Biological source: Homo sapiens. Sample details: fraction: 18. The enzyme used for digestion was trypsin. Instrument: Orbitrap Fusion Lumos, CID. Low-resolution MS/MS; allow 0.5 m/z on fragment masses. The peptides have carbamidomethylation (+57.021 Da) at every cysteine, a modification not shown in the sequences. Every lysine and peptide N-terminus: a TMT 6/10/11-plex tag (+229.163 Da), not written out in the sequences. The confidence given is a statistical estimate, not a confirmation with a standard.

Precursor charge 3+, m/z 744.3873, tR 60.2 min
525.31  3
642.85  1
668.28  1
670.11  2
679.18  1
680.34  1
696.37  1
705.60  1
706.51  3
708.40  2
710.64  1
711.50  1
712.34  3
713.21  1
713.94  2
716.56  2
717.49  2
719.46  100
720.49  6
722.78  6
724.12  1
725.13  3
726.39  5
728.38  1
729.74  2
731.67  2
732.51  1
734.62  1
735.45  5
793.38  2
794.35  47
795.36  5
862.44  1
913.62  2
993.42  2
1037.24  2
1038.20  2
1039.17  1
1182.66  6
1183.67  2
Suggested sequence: SCTTDVRPISGSRPVCPL
Conf.: 0.60
Runners-up: n/a
Assigned peaks:
719.46 y13^2+
794.35 b5
1182.66 y11
795.36 b5 13C
525.31 b7^2+
1183.67 y11 13C